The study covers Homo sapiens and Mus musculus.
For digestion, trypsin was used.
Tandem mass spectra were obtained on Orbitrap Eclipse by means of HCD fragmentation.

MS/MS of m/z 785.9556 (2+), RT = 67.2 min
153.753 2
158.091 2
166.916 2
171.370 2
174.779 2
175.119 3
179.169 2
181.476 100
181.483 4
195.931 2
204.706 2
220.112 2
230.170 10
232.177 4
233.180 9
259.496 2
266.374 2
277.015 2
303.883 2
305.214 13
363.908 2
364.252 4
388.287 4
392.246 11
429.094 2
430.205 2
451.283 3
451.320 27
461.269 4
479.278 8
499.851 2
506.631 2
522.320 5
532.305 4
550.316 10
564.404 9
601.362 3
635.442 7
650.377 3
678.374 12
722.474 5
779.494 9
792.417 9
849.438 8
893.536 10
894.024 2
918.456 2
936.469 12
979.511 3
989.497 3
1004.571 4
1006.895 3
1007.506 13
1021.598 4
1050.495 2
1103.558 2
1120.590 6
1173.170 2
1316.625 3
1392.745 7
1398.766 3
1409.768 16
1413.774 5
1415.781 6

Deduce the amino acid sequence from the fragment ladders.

The precursor ion (m/z 785.9556, charge 2+) has a neutral mass of 1569.897 Da.

Start at 19.018 (water plus a proton) and follow the y series from the C-terminus:
y1 451.320: +432.302 = K(+304.21)
y2 564.404: +113.084 = L/I
y3 635.442: +71.038 = A
y4 722.474: +87.032 = S
y5 779.494: +57.020 = G
y6 893.536: +114.042 = N
y7 1021.598: +128.062 = Q
What is left from the last y ion to MH+: 549.31 = a gap that may be M + N, after taking off the terminal +304.21 (this step gives no order)

b ladder (N-terminus first), start = proton (1.007):
b1 392.246: +391.239 = S with the terminal +304.21
b2 479.278: +87.032 = S
b3 550.316: +71.038 = A
b4 678.374: +128.058 = Q
b5 792.417: +114.043 = N
b6 849.438: +57.021 = G
b7 936.469: +87.031 = S
b8 1007.506: +71.037 = A
b9 1120.590: +113.084 = L/I
Mass difference, last b ion to MH+ minus H2O: 432.30 = K(+304.21)

The matched sequence, (tmtpro)-SSAQNGSALK(tmtpro), has a theoretical mass of 1569.897 Da. These steps cannot tell L from I.

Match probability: 0.99
Assignments: intact tag = 305.214; a1 = 364.252; b1 = 392.246; a2 = 451.283; y1 = 451.320; b2-18 = 461.269; b2 = 479.278; a3 = 522.320; b3-18 = 532.305; b3 = 550.316; y2 = 564.404; y3 = 635.442; a4 = 650.377; b4 = 678.374; y4 = 722.474; y5 = 779.494; b5 = 792.417; b6 = 849.438; y6 = 893.536; b7-18 = 918.456; b7 = 936.469; a8 = 979.511; b8-18 = 989.497; y7-17 = 1004.571; b8 = 1007.506; y7 = 1021.598; b9-17 = 1103.558; b9 = 1120.590